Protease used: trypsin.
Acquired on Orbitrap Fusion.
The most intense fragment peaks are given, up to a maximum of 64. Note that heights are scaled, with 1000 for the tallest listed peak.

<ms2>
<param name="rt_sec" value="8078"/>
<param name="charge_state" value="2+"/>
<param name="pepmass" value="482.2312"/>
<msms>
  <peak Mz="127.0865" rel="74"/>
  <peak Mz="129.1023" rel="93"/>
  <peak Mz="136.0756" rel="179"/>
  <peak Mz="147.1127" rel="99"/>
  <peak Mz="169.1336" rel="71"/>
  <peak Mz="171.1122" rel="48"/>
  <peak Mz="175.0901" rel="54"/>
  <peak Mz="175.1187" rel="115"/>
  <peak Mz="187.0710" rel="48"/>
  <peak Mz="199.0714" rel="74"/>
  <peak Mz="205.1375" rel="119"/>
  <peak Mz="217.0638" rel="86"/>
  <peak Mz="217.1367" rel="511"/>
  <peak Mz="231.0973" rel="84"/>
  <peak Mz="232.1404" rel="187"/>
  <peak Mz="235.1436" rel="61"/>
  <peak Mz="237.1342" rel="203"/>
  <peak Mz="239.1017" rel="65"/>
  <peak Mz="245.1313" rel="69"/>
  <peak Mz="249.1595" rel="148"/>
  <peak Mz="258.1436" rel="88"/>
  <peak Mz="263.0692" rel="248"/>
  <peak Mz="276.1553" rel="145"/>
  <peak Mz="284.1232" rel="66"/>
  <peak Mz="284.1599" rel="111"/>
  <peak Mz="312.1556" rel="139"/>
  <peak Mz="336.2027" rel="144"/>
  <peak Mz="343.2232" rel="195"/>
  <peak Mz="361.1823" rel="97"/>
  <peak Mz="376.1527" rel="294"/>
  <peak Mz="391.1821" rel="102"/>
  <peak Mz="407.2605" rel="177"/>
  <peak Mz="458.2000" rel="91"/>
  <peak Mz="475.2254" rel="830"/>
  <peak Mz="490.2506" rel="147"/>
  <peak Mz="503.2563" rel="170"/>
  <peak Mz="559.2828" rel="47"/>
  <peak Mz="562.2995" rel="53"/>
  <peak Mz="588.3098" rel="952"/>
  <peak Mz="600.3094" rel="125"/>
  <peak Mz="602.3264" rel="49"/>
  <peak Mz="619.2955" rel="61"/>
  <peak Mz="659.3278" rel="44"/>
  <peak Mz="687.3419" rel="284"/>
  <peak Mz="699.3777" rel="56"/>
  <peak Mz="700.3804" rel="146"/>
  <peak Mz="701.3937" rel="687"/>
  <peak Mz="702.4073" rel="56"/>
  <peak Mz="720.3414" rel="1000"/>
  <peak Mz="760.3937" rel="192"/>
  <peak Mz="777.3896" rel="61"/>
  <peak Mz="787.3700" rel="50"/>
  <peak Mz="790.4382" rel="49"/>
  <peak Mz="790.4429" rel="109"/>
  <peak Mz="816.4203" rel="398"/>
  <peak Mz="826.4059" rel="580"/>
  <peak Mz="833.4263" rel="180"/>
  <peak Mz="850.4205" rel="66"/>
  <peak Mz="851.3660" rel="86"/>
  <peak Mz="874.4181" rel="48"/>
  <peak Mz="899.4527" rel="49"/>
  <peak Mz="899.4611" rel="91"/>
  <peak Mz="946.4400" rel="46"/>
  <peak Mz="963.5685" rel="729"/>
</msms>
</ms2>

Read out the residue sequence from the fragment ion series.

Taking the precursor at m/z 482.2312 with its charge of 2+, we get a neutral mass of 962.448 Da.

y ions in order from the C-terminus, measured from water plus a proton (19.018):
y1 175.1187: +156.1009 = R
y2 232.1404: +57.0217 = G
y3 361.1823: +129.0419 = E
y4 475.2254: +114.0431 = N
y5 588.3098: +113.0844 = L/I
y6 701.3937: +113.0839 = L/I
y7 816.4203: +115.0266 = D
Interval from the last y ion to the full peptide (MH+): 147.03 = M(+15.99)

The b series goes from the N-terminus, and its starting value is a proton (1.007):
b2 263.0692: +262.0619 = a gap that could be D + M(+15.99), or M + M
b3 376.1527: +113.0835 = L/I

Peptide match M[Oxidation]DLINEGR; calc. mass 962.449 Da. Note that the steps do not separate L from I.

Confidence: very high
Labelled peaks: [(175.12, "y(1)"), (199.07, "b(2)-CH4SO"), (232.14, "y(2)"), (263.07, "b(2)"), (312.16, "b(3)-CH4SO"), (361.18, "y(3)"), (376.15, "b(3)"), (458.20, "y(4)-NH3"), (475.23, "y(4)"), (588.31, "y(5)"), (701.39, "y(6)"), (816.42, "y(7)")]